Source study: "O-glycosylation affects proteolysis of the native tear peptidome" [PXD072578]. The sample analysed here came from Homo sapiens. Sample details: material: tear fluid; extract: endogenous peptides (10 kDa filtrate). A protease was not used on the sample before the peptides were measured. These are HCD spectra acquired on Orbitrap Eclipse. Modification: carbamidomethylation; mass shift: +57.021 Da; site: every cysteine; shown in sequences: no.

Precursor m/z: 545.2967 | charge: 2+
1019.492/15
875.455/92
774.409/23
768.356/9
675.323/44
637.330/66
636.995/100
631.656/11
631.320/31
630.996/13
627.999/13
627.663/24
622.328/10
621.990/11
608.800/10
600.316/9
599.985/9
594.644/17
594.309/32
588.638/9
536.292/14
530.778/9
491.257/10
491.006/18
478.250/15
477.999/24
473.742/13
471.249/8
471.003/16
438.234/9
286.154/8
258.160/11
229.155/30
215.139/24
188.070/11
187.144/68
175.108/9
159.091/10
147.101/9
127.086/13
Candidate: TLTGLRDASGV
Chance of being right: 90%
Modified residues: none; Elemental formula: C45H80N14O17; Theoretical neutral mass: 1088.5826 Da; Precursor error: -3.4 ppm; Intensity explained: 29%; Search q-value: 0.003
Marked peaks:
y(2)	175.11
y(8)	774.41
y(9)	875.46
y(9)²⁺	438.23
b(2)	215.14
b(10)-NH3²⁺	478.25
a(2)	187.14
precursor-H2O²⁺	536.29